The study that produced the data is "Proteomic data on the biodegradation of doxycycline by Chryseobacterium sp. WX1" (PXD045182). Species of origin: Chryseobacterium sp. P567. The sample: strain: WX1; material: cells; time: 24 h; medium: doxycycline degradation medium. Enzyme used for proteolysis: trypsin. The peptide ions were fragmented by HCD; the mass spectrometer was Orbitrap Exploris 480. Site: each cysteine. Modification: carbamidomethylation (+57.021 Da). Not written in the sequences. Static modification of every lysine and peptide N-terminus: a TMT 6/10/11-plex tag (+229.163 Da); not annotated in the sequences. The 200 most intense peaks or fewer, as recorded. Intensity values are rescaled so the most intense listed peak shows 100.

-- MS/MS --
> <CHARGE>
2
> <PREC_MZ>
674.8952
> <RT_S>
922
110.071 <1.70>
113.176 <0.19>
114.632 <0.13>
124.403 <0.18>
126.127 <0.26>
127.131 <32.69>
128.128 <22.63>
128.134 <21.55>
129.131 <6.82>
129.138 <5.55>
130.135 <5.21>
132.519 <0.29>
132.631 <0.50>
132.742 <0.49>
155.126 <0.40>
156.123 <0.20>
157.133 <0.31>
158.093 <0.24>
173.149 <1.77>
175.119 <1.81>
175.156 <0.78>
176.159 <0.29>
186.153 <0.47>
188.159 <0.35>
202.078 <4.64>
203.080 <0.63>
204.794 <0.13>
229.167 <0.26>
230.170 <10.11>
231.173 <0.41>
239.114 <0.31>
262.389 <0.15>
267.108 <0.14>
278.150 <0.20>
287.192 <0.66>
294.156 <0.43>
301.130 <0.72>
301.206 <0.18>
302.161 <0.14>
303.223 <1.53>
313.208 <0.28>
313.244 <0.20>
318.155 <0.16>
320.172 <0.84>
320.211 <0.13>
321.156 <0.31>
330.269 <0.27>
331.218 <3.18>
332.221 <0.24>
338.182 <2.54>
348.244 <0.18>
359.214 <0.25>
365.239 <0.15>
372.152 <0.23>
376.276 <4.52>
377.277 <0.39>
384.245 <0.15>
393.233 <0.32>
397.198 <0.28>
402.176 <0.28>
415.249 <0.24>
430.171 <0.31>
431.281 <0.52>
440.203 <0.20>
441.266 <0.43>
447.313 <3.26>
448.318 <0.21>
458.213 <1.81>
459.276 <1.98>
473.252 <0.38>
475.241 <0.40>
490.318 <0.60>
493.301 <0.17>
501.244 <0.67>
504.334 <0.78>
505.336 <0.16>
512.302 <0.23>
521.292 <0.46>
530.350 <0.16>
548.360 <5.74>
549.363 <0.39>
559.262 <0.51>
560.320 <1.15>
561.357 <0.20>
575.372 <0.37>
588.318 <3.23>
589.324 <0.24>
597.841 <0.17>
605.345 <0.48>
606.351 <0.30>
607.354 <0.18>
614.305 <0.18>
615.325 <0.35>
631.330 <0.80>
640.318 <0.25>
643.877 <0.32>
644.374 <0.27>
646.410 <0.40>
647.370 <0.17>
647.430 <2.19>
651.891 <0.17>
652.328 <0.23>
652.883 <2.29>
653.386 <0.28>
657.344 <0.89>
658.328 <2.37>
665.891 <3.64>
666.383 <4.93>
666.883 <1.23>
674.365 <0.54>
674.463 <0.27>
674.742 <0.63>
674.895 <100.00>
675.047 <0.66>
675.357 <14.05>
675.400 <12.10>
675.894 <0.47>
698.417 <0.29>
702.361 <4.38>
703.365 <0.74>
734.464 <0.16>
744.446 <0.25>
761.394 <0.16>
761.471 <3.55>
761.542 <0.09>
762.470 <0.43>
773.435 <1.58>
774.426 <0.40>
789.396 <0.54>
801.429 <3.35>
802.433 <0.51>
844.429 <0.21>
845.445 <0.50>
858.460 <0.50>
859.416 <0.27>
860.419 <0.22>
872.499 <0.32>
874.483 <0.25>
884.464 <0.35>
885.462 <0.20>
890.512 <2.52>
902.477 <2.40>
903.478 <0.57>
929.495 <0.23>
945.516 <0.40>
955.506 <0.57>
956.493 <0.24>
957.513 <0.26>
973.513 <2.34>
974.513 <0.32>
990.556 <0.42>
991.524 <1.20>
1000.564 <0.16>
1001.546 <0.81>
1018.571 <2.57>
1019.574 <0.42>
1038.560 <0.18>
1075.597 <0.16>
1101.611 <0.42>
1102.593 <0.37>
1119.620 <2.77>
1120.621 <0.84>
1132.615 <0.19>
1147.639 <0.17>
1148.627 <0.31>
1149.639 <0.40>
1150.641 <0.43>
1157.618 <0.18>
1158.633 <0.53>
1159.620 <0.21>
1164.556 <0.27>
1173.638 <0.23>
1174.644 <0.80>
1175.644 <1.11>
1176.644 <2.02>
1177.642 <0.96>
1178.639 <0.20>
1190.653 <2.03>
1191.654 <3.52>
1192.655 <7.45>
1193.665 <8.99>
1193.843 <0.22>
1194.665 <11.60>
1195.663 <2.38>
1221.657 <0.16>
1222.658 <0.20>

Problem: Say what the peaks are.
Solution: 376.276 y1+ +K | 447.313 y2+ +A | 548.360 y3+ +T | 647.430 y4+ +V | 761.471 y5+ +N | 890.512 y6+ +E | 1018.571 y7+ +Q | 331.218 b1+ +T | 459.276 b2+ +Q | 588.318 b3+ +E | 702.361 b4+ +N | 801.429 b5+ +V | 902.477 b6+ +T | 973.513 b7+ +A | 530.350 y3-H2O+ | 744.446 y5-NH3+ | 872.499 y6-H2O+ | 1000.564 y7-H2O+ | 1001.546 y7-NH3+ | 441.266 b2-H2O+ | 884.464 b6-H2O+ | 955.506 b7-H2O+ | 956.493 b7-NH3+ | 303.223 a1+ | 431.281 a2+ | 560.320 a3+ | 674.365 a4+ | 773.435 a5+ | 874.483 a6+ | 945.516 a7+ | 665.891 p-H2O++ | 666.383 p-NH3++ | 674.895 p++ | 372.152 QEN internal | 230.170 intact tag | 126.127 reporter ion | 127.131 reporter ion | 128.128 reporter ion | 128.134 reporter ion | 129.131 reporter ion | 129.138 reporter ion | 130.135 reporter ion | 231.173 intact tag 13C | 332.221 b1+ 13C | 377.277 y1+ 13C | 448.318 y2+ 13C | 549.363 y3+ 13C | 589.324 b3+ 13C | 666.883 p-NH3++ 13C | 675.400 p++ 13C | 703.365 b4+ 13C | 762.470 y5+ 13C | 802.433 b5+ 13C | 885.462 b6-H2O+ 13C | 903.478 b6+ 13C | 974.513 b7+ 13C | 1019.574 y7+ 13C

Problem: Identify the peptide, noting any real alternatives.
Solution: {"TQENVTAK": "99%"}

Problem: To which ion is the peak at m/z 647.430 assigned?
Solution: The signal at m/z 647.430 corresponds to y4+, namely the last 4 residues (VTAK), charge 1+.

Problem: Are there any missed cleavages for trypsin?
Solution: Zero missed sites.

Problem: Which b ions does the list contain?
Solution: b1, b2, b3, b4, b5, b6 and b7.